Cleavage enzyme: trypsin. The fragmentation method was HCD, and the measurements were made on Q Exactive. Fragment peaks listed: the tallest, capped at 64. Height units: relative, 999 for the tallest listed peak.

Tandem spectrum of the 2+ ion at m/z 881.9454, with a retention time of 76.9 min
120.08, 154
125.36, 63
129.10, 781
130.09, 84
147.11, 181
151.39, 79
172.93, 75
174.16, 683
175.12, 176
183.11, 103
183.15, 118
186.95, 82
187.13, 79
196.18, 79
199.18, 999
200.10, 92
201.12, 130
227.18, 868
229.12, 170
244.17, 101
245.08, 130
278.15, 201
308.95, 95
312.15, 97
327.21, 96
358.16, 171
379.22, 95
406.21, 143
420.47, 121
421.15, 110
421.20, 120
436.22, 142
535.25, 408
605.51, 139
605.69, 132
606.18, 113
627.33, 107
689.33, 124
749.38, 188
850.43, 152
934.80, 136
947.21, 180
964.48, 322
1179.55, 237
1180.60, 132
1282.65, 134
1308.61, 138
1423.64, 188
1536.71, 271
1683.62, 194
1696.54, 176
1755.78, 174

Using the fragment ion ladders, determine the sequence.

From precursor m/z 881.9454 and charge 2+, the neutral mass comes to 1761.876 Da.

For the y series, read from the C-terminus and start from water plus a proton (19.018):
y1 147.11: +128.09 = K
y2 278.15: +131.04 = M
y3 406.21: +128.06 = Q
y4 535.25: +129.04 = E
y6 749.38: +214.13 = perhaps L/I + T (order unknown)
y7 850.43: +101.05 = T
y8 964.48: +114.05 = N
y ion 1179.55: +215.07 = an unresolved gap
y ion 1308.61: +129.06 = E
y ion 1423.64: +115.03 = D
y ion 1536.71: +113.07 = L/I
Subtract the last y ion from the whole peptide (MH+): 226.17 = maybe L/I + L/I

Reading, N- to C-terminus: [226.17 Da]LDE[215.07 Da]NT[214.13 Da]EQMK (unresolved stretches are given as masses). L = Leu or Ile.

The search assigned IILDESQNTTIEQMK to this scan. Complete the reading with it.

226.17: II, 226.168 by calculation
215.07: SQ, 215.091 by calculation
214.13: TI, 214.132 by calculation
Whole peptide: calculated 1761.882 Da, measured 1761.876.

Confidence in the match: 99%
Ion assignments: 129.10 = y1-H2O, 130.09 = y1-NH3, 147.11 = y1, 199.18 = a2, 201.12 = LD-CO internal, 227.18 = b2, 229.12 = LD internal, 245.08 = DE internal, 278.15 = y2, 358.16 = LDE internal, 406.21 = y3, 535.25 = y4, 749.38 = y6, 850.43 = y7, 964.48 = y8, 1179.55 = y10, 1308.61 = y11, 1423.64 = y12, 1536.71 = y13